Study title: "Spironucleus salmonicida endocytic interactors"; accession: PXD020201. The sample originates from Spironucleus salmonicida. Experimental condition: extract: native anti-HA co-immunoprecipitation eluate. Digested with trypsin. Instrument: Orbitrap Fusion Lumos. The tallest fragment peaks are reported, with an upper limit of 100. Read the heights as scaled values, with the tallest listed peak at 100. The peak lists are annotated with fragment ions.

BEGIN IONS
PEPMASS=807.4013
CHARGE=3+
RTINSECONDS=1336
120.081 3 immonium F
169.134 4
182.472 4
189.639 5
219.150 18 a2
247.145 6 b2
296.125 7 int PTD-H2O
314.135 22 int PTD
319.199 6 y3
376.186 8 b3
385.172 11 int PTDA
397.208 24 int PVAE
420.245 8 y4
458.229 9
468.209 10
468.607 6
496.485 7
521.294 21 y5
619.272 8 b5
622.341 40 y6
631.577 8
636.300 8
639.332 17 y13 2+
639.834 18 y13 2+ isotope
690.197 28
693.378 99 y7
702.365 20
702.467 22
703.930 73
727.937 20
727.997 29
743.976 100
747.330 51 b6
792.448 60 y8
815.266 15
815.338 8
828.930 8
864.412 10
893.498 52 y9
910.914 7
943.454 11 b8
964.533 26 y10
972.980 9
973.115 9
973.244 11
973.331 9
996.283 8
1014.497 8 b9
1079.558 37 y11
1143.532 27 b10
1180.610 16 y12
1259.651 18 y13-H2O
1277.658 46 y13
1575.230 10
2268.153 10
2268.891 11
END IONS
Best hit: FVEENQPVAEPTDATVATTTTAK
ID confidence: firm
Other possibilities: n/a
Modified residues: none
Molecular formula: C104H166N26O40
Explained intensity: 58%
Bond coverage: 17 of 22
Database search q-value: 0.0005
Species: Spironucleus salmonicida
Neutral mass: 2419.182 Da